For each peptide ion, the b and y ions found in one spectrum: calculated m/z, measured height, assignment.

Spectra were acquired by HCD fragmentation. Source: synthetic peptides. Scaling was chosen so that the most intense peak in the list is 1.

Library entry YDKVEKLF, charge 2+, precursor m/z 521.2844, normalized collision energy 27
BEGIN PEAKS
166.086 [0.67] = y1
279.098 [0.33] = b2
279.170 [0.36] = y2
382.239 [0.86] = y6++
407.193 [0.16] = b3
407.265 [0.14] = y3
438.745 [1.00] = b7++
439.753 [0.45] = y7++
506.261 [0.33] = b4
536.308 [0.31] = y4
763.398 [0.25] = b6
763.471 [0.28] = y6
876.483 [0.40] = b7
878.498 [0.20] = y7
END PEAKS

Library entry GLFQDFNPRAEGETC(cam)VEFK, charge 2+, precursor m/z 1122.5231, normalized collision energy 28
BEGIN PEAKS
147.113 [0.17] = y1
294.181 [1.00] = y2
318.181 [0.18] = b3
423.224 [0.50] = y3
708.335 [0.17] = b6
781.865 [0.15] = b14++
783.371 [0.16] = y6
842.393 [0.94] = y14++
969.435 [0.30] = y8
975.936 [0.21] = b17++
1037.470 [0.37] = y17++
1094.012 [0.16] = y18++
1275.612 [0.34] = b11
1332.633 [0.16] = b12
1422.668 [0.39] = y12
1461.676 [0.28] = b13
1821.823 [0.31] = b16
1950.865 [0.45] = b17
END PEAKS

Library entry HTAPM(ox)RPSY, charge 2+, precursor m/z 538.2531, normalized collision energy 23
BEGIN PEAKS
239.114 [0.93] = b2
310.151 [0.25] = b3
366.166 [0.06] = y3
383.681 [0.08] = y6++
404.200 [0.02] = b7++
447.716 [0.08] = b8++
469.724 [0.05] = y8++
522.267 [0.02] = y4
710.340 [0.04] = b6
766.355 [0.53] = y6
837.392 [1.00] = y7
938.440 [0.49] = y8
END PEAKS